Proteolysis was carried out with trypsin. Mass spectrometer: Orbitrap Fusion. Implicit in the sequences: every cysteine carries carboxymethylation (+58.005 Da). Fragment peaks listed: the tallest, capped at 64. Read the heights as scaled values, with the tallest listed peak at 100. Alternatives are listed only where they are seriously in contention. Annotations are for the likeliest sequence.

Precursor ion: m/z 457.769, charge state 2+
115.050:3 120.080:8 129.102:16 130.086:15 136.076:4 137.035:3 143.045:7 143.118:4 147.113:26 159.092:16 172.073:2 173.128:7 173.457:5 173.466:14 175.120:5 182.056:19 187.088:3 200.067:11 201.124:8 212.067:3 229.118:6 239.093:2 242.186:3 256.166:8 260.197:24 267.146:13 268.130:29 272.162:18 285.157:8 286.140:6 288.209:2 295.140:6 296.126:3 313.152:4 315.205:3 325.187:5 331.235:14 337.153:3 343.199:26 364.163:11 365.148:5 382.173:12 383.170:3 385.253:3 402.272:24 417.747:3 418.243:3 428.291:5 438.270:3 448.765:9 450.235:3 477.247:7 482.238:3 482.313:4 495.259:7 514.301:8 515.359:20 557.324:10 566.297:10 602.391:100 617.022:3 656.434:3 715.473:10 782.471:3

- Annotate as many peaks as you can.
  [(115.05, "a1"), (129.10, "y1-H2O"), (130.09, "y1-NH3"), (143.05, "b1"), (147.11, "y1"), (172.07, "a2"), (173.13, "int(LS-CO)"), (182.06, "b2-H2O"), (200.07, "b2"), (201.12, "int(LS)"), (242.19, "y2-H2O"), (256.17, "int(LAA)"), (260.20, "y2"), (272.16, "int(SLA)"), (285.16, "a3"), (295.14, "b3-H2O"), (296.13, "b3-NH3"), (313.15, "b3"), (331.24, "y3"), (343.20, "int(SLAA)"), (382.17, "b4-H2O"), (402.27, "y4"), (448.77, "parent-H2O++"), (495.26, "b5-H2O"), (515.36, "y5"), (566.30, "b6-H2O"), (602.39, "y6"), (715.47, "y7")]

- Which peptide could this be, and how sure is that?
  [Formyl]-NGLSLAALK
ID confidence: high

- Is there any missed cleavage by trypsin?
  No missed sites.

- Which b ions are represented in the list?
  b1, b2 and b3.

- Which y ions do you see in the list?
  y1, y2, y3, y4, y5, y6 and y7.

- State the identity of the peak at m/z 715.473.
  Ion: y7. m/z: 715.473. Corresponds to the last 7 residues (LSLAALK), charge 1+.